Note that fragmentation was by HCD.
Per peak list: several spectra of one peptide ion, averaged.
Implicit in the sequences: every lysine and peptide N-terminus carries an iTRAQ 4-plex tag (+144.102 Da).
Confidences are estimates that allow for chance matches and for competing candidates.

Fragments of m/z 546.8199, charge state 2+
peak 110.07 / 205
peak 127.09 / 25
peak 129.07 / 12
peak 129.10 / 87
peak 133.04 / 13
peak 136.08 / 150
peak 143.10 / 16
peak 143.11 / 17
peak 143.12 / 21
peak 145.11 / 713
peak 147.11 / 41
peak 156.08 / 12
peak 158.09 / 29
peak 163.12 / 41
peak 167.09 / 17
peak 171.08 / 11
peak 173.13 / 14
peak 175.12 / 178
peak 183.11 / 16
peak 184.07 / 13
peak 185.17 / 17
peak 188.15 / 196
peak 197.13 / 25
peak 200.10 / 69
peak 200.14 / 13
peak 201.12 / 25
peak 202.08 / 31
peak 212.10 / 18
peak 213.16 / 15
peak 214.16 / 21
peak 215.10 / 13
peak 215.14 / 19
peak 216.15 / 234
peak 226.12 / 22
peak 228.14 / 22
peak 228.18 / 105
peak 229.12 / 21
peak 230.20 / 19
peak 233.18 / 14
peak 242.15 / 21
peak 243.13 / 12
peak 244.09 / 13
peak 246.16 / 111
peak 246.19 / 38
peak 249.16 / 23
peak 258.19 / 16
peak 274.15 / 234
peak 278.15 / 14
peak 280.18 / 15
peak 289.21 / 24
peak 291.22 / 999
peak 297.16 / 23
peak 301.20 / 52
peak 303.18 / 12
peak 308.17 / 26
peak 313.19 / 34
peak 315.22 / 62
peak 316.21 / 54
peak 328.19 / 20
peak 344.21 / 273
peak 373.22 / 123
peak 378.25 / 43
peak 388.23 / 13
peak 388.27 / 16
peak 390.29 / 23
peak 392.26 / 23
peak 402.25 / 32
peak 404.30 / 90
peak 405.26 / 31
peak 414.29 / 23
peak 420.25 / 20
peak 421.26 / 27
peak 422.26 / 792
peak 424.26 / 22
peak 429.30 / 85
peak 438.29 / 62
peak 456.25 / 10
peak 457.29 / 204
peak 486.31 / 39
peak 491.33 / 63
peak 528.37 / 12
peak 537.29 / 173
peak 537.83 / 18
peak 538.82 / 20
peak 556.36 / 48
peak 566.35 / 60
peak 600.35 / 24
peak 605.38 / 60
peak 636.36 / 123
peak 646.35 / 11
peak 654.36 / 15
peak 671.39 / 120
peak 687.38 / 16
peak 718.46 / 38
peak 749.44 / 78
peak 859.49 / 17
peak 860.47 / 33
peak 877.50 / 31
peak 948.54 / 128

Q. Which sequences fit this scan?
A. AQLVDMK
Probability: 0.99

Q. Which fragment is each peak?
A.
- y1, 291.22
- y2, 422.26
- y3, 537.29
- y4, 636.36
- y5, 749.44
- y6, 877.50
- b1, 216.15
- b2, 344.21
- b3, 457.29
- b4, 556.36
- b5, 671.39
- y6-H2O, 859.49
- y6-NH3, 860.47
- b5-NH3, 654.36
- a1, 188.15
- a2, 316.21
- a3, 429.30
- a4, 528.37
- int(LV-CO), 185.17
- int(LV), 213.16
- int(QL-CO), 214.16
- int(VD), 215.10
- int(QL), 242.15
- int(LVD), 328.19
- int(QLVD), 456.25
- whole tag, 145.11

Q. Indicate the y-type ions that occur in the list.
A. y1, y2, y3, y4, y5 and y6.

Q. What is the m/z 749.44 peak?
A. The peak at m/z 749.44 comes from y5, that is, the last 5 residues (LVDMK), charge 1+.

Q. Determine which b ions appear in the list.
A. b1, b2, b3, b4 and b5.